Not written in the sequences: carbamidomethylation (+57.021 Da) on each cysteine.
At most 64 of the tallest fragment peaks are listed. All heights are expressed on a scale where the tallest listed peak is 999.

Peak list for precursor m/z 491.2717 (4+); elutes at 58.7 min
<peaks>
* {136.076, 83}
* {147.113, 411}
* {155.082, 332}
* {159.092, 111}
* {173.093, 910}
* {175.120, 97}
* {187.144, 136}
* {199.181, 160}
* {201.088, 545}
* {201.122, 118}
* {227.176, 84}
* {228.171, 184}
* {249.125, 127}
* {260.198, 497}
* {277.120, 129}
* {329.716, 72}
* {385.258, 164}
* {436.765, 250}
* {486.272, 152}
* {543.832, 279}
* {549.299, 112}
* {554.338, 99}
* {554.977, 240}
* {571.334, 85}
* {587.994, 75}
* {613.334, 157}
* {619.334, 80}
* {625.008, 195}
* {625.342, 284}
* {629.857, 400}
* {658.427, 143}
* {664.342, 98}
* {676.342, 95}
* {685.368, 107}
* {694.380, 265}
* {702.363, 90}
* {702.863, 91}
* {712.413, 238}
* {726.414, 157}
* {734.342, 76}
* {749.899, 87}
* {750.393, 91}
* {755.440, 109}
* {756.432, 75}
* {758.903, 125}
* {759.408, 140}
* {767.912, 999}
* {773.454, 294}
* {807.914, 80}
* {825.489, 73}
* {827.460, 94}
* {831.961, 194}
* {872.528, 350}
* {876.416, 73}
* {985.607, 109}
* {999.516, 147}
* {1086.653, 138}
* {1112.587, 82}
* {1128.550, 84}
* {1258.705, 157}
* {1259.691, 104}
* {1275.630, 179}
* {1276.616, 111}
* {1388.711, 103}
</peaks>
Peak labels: 147.113 -> y1 +K | 260.198 -> y2 +L | 658.427 -> y5 +RIE | 329.716 -> y5++ | 773.454 -> y6 +N[+0.9840] | 872.528 -> y7 +V | 436.765 -> y7++ | 985.607 -> y8 +L | 1086.653 -> y9 +T | 543.832 -> y9++ | 1258.705 -> y11 +GD | 629.857 -> y11++ | 694.380 -> y12++ +E | 767.912 -> y13++ +F | 831.961 -> y14++ +K | 554.977 -> y14+++ | 587.994 -> y15+++ +V | 201.088 -> b2 +AE | 876.416 -> b8 | 755.440 -> y6-H2O | 756.432 -> y6-NH3 | 685.368 -> y12-H2O++ | 758.903 -> y13-H2O++ | 173.093 -> a2 | 228.171 -> VK internal | 249.125 -> FE-CO internal | 277.120 -> FE internal | 759.408 -> y13-H2O++ 13C
Possible sequences:
#1 AEVKFEGDTLVN[+0.9840]RIELK: 0.99
Matched intensity: 62%; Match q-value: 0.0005; Protein match: Green fluorescent protein (GFP, P42212); Position in protein: 110-126; Organism: Aequorea victoria; Precursor neutral mass: 1961.058 Da

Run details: The sample originates from Homo sapiens. Sample conditions: strain: HEK293T; material: cells; genotype: overexpression of Flag-tagged human RIPK1; treatment: anti-Flag pull-down of Flag-RIPK1; extract: anti-Flag immunoprecipitate, in-gel tryptic digest. Cleavage enzyme: trypsin. Acquired on Orbitrap Fusion with HCD.